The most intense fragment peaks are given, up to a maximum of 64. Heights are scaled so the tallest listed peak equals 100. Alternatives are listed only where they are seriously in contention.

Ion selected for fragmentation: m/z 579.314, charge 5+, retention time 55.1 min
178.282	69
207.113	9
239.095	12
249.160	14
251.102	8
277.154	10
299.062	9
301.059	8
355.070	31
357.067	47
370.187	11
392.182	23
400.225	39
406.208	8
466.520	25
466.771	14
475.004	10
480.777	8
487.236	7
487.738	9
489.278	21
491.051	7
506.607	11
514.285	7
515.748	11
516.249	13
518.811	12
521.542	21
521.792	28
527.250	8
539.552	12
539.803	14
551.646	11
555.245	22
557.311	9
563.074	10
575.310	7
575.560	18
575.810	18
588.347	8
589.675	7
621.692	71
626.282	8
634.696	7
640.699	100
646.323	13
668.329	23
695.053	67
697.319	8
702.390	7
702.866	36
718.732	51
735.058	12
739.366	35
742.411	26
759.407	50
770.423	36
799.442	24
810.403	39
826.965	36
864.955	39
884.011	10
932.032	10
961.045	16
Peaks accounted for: 518.811 is y9^2, 770.423 is y14^2, 826.965 is y15^2, 551.646 is y15^3, 932.032 is y17^2, 621.692 is y17^3, 640.699 is y18^3, 695.053 is y19^3, 718.732 is y20^3, 742.411 is y21^3, 277.154 is b2, 392.182 is b3, 555.245 is b4, 668.329 is b5, 739.366 is b6, 810.403 is b7, 249.160 is a2, 527.250 is a4
Sequences that fit: {"YIDYLAAYGPIITGHAHPHITEAIKK": "very likely, 90%"}
Modifications: none; Chemical formula: C136H206N34O36; Monoisotopic mass: 2891.5334 Da; Matched intensity: 43%; Species: Bacillus subtilis; Measured neutral mass: 2891.534 Da; Residues whose order the peaks leave open: Y1-I2, P10-I11, T13-H17, P18-K26

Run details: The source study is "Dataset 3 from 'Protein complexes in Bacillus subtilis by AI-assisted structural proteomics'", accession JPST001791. Species: Bacillus subtilis subsp. subtilis str. 168. Conditions of this sample: strain: 168; material: cells, soluble proteome; treatment: in-cell crosslinking with DSSO; extract: crosslinked peptides enriched by cation exchange and size exclusion chromatography. The digesting enzyme was trypsin. MS used: Orbitrap Fusion Lumos.